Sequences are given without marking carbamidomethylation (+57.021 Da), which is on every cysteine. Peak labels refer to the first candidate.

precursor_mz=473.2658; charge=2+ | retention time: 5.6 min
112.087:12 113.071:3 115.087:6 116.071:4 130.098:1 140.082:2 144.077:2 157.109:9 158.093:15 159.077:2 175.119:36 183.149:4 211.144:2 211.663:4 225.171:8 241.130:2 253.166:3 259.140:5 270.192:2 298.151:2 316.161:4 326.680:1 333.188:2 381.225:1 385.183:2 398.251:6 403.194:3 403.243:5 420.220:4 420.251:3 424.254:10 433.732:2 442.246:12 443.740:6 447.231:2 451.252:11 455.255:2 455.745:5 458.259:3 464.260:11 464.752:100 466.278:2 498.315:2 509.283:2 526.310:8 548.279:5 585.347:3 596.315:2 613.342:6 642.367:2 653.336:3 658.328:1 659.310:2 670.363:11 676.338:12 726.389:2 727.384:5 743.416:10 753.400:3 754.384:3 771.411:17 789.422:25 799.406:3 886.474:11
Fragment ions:
* 175.119 = y1+ +R
* 333.188 = y3+ +GT
* 420.220 = y4+ +S
* 548.279 = y5+ +Q
* 676.338 = y6+ +Q
* 789.422 = y7+ +L
* 270.192 = b2+ +RL
* 398.251 = b3+ +Q
* 526.310 = b4+ +Q
* 613.342 = b5+ +S
* 670.363 = b6+ +G
* 771.411 = b7+ +T
* 157.109 = y1-H2O+
* 158.093 = y1-NH3+
* 259.140 = y2-NH3+
* 316.161 = y3-NH3+
* 403.194 = y4-NH3+
* 658.328 = y6-H2O+
* 659.310 = y6-NH3+
* 253.166 = b2-NH3+
* 381.225 = b3-NH3+
* 509.283 = b4-NH3+
* 596.315 = b5-NH3+
* 653.336 = b6-NH3+
* 326.680 = b6-H2O++
* 753.400 = b7-H2O+
* 754.384 = b7-NH3+
* 498.315 = a4+
* 585.347 = a5+
* 642.367 = a6+
* 743.416 = a7+
* 464.260 = p-H2O++
* 464.752 = p-NH3++
* 159.077 = internal GT
* 112.087 = imm(R-NH3)
Rank 1: RLQQSGTR - 0.99
Modified residues: none
Formula: C37H68N16O13
Mass error: +2.0 ppm
Intensity explained: 73%
Backbone bonds with an ion: 7 of 7
Species: Mus musculus

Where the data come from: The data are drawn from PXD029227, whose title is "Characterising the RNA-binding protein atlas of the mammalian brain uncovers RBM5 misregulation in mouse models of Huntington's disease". This sample is of Mus musculus origin. The sample: material: brain hemisphere dissociated cells; genotype: wild type (R6/2 littermate); treatment: UV cross-linked (254 nm); extract: oligo(dT) pull-down of RNA-bound peptides; method: Q Exactive HF, C18 nanoLC, DDA. The digestion used trypsin. Fragmentation used: HCD.